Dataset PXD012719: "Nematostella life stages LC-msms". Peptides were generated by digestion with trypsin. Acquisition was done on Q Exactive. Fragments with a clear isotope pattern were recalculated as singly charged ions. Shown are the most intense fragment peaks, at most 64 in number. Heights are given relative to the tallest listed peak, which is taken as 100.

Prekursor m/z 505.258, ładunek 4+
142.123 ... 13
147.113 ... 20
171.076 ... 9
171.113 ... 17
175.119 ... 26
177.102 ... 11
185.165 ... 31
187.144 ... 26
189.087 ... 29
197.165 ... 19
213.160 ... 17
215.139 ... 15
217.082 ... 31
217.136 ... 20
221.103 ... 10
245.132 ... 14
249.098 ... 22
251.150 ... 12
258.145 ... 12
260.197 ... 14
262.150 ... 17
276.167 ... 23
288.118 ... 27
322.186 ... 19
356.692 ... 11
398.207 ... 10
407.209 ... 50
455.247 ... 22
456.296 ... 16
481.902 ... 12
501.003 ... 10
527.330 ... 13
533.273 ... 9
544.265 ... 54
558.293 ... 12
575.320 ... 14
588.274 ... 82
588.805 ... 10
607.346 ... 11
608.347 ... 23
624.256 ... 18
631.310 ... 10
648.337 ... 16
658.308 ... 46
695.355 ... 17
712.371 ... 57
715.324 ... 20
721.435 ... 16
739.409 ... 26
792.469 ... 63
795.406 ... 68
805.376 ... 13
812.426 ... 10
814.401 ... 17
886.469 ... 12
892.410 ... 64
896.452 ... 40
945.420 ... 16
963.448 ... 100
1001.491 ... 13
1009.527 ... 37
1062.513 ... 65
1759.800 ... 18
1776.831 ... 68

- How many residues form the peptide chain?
  Number of residues: 17.

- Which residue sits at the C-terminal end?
  Arginine (R)

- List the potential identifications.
  KIGFEHMIVASFNHMTR
Confidence: 0.99
Also possible: none found

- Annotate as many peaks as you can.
  171.113 IG internal, 175.119 y1, 185.165 IV-CO internal, 213.160 IV internal, 217.136 MI-CO internal, 245.132 MI internal, 258.145 VAS internal, 276.167 y2, 356.692 b6++, 407.209 y3, 481.902 y12+++, 501.003 parent-NH3++++, 544.265 y4, 558.293 b5-NH3, 575.320 b5, 658.308 y5, 695.355 b6-NH3, 712.371 b6, 805.376 y6, 892.410 y7, 963.448 y8, 1062.513 y9, 1759.800 y15-NH3, 1776.831 y15

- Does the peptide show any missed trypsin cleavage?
  Yes: after K1 (1 in all).

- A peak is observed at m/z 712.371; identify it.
  m/z 712.371 represents b6, namely the first 6 residues (KIGFEH), charge 1+.

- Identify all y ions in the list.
  y1, y2, y3, y4, y5, y6, y7, y8, y9, y12 and y15.